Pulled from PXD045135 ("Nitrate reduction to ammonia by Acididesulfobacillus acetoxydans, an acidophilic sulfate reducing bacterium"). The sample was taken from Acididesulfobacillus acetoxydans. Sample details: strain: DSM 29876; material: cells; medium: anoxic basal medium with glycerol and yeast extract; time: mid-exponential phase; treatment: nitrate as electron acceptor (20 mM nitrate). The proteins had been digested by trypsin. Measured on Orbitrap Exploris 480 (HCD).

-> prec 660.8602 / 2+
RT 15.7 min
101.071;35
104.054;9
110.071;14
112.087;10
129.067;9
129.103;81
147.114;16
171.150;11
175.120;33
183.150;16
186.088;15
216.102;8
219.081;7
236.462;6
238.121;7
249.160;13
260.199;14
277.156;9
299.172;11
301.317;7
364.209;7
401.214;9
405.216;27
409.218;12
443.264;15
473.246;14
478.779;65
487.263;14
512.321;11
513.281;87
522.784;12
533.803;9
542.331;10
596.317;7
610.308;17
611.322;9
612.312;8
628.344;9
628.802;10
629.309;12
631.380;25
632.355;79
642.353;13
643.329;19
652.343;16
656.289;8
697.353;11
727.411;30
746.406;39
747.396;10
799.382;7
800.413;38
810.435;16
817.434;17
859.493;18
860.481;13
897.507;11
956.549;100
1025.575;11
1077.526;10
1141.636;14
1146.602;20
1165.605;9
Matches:
1. LYQVPYRPER | strong
Theoretical neutral mass: 1319.6986 Da
Error: +5.5 ppm
Matched intensity: 22%
Cleavages seen: 5 of 9
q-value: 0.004
Protein match: Uncharacterized protein (DEACI_0220, A0A8S0W588)
Protein positions: 40-49
Observed mass: 1319.706 Da
Order not shown by the fragments: L1-Y2, P5-R7, P8-E9
Ion assignments: 101.071 -> Q immonium, 112.087 -> R-NH3 immonium, 175.120 -> y1, 249.160 -> a2, 277.156 -> b2, 401.214 -> y3, 405.216 -> b3, 409.218 -> y6^2+, 487.263 -> b4-NH3, 522.784 -> y8^2+, 652.343 -> precursor-NH3^2+, 800.413 -> y6-NH3, 817.434 -> y6, 1146.602 -> b9